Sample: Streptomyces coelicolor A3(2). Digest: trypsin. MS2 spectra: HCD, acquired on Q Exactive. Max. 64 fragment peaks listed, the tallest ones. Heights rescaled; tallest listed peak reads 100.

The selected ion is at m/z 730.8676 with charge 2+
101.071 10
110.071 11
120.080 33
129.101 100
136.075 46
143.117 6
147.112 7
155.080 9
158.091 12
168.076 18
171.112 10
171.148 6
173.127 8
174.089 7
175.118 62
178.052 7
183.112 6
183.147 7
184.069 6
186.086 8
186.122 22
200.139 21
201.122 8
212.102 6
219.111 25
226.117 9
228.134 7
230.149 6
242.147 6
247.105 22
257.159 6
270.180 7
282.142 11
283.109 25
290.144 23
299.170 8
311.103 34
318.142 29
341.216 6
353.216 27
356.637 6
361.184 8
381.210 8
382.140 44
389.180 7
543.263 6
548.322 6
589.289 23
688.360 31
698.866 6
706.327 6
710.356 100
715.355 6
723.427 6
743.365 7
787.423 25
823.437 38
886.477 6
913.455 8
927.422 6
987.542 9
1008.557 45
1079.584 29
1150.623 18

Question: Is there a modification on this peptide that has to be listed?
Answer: Yes. Modification(s): oxidation on M1.

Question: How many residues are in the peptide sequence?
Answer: 13 amino acid residues.

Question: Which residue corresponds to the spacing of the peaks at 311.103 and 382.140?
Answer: The spacing of 71.037 matches alanine (A), whose residue mass is 71.037.

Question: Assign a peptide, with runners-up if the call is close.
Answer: M(+15.99)YAAGKIPGSFFR, 0.99

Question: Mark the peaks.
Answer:
ion	m/z
immonium F	120.080
immonium Y	136.075
PG internal	155.080
y1-NH3	158.091
y1	175.118
GK internal	186.122
b2-CH4SO	247.105
AGK internal	257.159
a2	283.109
b2	311.103
b3-CH4SO	318.142
b3	382.140
b4-CH4SO	389.180
p-CH4SO++	698.866
y6	710.356
y7	823.437
y9	1008.557
y10	1079.584
y11	1150.623

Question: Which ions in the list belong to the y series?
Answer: y1, y6, y7, y9, y10 and y11.

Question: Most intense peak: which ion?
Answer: That peak, m/z 710.356, is y6: the last 6 residues (PGSFFR), charge 1+.